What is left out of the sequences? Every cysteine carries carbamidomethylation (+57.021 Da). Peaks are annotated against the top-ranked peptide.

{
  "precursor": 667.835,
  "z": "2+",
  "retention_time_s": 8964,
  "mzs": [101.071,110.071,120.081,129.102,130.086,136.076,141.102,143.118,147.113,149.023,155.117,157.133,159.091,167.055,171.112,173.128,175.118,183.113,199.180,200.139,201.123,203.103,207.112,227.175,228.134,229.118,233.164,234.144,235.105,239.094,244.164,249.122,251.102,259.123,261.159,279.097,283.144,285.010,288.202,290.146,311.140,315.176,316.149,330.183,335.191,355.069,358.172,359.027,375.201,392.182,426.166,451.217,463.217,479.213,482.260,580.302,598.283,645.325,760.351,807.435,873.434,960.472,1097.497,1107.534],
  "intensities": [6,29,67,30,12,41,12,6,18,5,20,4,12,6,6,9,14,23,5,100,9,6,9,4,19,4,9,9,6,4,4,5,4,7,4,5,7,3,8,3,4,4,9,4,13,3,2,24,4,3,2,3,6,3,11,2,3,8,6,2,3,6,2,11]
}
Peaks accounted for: y1 at 147.113, y2 at 234.144, y3 at 335.191, y4 at 482.260, y5 at 645.325, y6 at 760.351, y7 at 873.434, y8 at 960.472, y9 at 1107.534, b2 at 228.134, b3 at 375.201, y1-H2O at 129.102, y1-NH3 at 130.086, b3-NH3 at 358.172, a2 at 200.139, internal-SL-CO at 173.128, internal-SL-H2O at 183.113, internal-SL at 201.123, internal-FS-CO at 207.112, internal-LD at 229.118, internal-IF-CO at 233.164, internal-FS at 235.105, internal-FT at 249.122, internal-DY-CO at 251.102, internal-IF at 261.159, internal-DY at 279.097, internal-YF-CO at 283.144, internal-YF at 311.140, internal-SLD at 316.149, internal-LDY at 392.182, internal-DYF at 426.166, internal-FSLD at 463.217, internal-SLDY at 479.213, imm. F at 120.081, imm. Y at 136.076
Rank 1: NIFSLDYFTSK (prob. 0.99)
Mods: none; Formula: C63H91N13O19; Theoretical neutral mass: 1333.6554 Da; Share of listed intensity explained: 69%; Bonds covered: 9 of 10; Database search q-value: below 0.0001

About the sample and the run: Species of origin: Schistosoma mansoni. Conditions of this sample: material: male head; time: adult, 45 days after mouse infection; sex: male. Proteolysis: trypsin.